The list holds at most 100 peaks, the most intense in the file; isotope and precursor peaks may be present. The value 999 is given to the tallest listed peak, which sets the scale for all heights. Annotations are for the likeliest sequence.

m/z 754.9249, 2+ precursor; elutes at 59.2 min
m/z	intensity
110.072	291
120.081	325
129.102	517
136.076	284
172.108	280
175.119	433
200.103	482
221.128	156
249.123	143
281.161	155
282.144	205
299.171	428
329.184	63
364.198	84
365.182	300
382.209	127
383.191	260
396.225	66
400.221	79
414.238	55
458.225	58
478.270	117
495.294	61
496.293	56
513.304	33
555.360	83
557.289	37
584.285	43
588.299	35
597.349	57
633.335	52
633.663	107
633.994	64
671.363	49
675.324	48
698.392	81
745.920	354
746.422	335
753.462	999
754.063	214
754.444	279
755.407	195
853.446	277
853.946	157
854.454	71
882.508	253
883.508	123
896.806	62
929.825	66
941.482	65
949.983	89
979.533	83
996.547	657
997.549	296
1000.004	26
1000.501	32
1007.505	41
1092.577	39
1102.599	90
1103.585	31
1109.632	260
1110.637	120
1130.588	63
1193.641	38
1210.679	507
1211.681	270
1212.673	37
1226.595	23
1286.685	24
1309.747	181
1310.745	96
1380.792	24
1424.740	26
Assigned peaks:
mz,ion
175.12,y1 +R
555.36,y5
882.51,y8 +EPT
996.55,y9 +N
1109.63,y10 +L
1210.68,y11 +T
1309.75,y12 +V
1380.79,y13 +A
200.10,b2 +QA
299.17,b3 +V
400.22,b4 +T
513.30,b5 +L
853.45,b8 +NEP
281.16,b3-18
282.14,b3-17
382.21,b4-18
383.19,b4-17
495.29,b5-18
172.11,a2
745.92,precursor-18^2+
329.18,internal TLN
458.23,internal TLNE
746.42,precursor-18^2+ isotope
854.45,b8 isotope
883.51,y8 isotope
997.55,y9 isotope
1110.64,y10 isotope
1211.68,y11 isotope
1212.67,y11 2nd isotope
1310.75,y12 isotope
Putative IDs: {"QAVTLNEPTGPLLR": 0.99}
Calculated mass: 1507.8358 Da; Error: -0.4 ppm; Matched intensity: 54%; Protein match: Sentrin-specific protease 6 (Senp6, Q6P7W0); Location: 260-273; Taxon: Mus musculus; Precursor neutral mass: 1507.835 Da; Order not fixed by the main ion series: E7-P8, G10-L13

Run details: This sample is of Mus musculus origin. Sample details: material: nuclear extract; extract: GFP-trap immunoprecipitate. Proteolytic enzyme: trypsin. Recorded with HCD fragmentation (instrument: Q Exactive HF-X).